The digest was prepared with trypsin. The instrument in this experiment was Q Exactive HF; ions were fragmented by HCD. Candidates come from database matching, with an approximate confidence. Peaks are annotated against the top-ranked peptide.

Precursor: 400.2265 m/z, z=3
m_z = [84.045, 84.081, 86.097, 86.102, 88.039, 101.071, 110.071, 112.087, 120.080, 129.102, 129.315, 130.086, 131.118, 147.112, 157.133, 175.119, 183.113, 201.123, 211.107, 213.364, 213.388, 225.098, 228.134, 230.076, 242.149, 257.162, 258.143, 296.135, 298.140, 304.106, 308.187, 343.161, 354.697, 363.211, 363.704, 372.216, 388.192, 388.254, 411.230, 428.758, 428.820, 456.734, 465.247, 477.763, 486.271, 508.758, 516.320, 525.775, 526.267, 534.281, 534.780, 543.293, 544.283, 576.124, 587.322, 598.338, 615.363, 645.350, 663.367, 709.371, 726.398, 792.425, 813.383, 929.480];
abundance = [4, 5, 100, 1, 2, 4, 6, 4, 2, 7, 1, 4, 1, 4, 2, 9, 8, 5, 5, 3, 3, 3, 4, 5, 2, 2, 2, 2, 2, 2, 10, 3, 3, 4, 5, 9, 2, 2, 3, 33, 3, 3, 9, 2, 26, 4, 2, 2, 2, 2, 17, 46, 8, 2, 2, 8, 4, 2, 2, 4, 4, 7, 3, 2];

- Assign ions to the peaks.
  84.05 [Imm-Q-NH3]; 86.10 [Imm-L/I]; 88.04 [Imm-D]; 101.07 [Imm-Q]; 112.09 [Imm-R-NH3]; 175.12 [y1]; 211.11 [b2-NH3]; 228.13 [b2]; 230.08 [int(ND)]; 242.15 [int(LQ)]; 308.19 [y5²⁺]; 343.16 [b3]; 363.70 [y6-NH3²⁺]; 372.22 [y6²⁺]; 428.76 [y7²⁺]; 477.76 [y8-NH3²⁺]; 486.27 [y8²⁺]; 534.78 [y9-NH3²⁺]; 543.29 [y9²⁺]; 598.34 [y5-NH3]; 615.36 [y5]; 726.40 [y6-NH3]

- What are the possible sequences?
  - LNDLQGNLRR | 99%

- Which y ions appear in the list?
  y1, y5, y6, y7, y8 and y9.

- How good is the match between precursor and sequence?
  The expected m/z is 400.2265, making the error -0.1 ppm.

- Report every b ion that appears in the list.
  b2 and b3.

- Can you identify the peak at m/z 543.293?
  The signal at m/z 543.293 corresponds to y9²⁺, namely the last 9 residues (NDLQGNLRR), charge 2+.